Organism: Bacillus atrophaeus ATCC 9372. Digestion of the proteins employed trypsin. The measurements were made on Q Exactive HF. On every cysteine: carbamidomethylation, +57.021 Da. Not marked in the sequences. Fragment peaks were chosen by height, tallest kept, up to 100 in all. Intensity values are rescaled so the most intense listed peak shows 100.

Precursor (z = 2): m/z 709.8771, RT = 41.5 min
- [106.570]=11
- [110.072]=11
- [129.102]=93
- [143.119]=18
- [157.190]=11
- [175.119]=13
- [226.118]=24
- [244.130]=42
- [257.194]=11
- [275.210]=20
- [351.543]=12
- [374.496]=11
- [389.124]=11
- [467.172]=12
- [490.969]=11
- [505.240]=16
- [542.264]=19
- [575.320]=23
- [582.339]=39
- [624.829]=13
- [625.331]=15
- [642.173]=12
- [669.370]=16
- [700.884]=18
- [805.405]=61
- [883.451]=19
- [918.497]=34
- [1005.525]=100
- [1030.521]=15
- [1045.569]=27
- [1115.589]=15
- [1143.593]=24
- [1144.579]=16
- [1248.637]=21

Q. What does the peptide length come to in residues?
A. Number of residues: 13.

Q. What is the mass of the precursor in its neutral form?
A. That works out to 1417.740 Da: (m/z − 1.00728) × 2.

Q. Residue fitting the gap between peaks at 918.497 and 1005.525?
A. A residue mass of 87.032, that of serine (S), matches the observed gap of 87.028.

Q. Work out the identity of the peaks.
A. 143.119: a2 | 175.119: y1 | 244.130: internal DK | 575.320: y5 | 624.829: y11++ | 625.331: y11++ M+1 | 700.884: precursor-H2O++ | 805.405: y7 | 918.497: y8 | 1005.525: y9 | 1115.589: y10-H2O | 1143.593: b11 | 1248.637: y11

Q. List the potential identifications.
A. {"AVDKSITEAEVTR": "99%"}

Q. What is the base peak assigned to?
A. The peak at m/z 1005.525 is assigned to y9, which represents the last 9 residues (SITEAEVTR), charge 1+.

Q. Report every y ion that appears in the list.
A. y1, y5, y7, y8, y9 and y11.

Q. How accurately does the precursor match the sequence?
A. Calculated m/z 709.8779 implies an error of -1.1 ppm.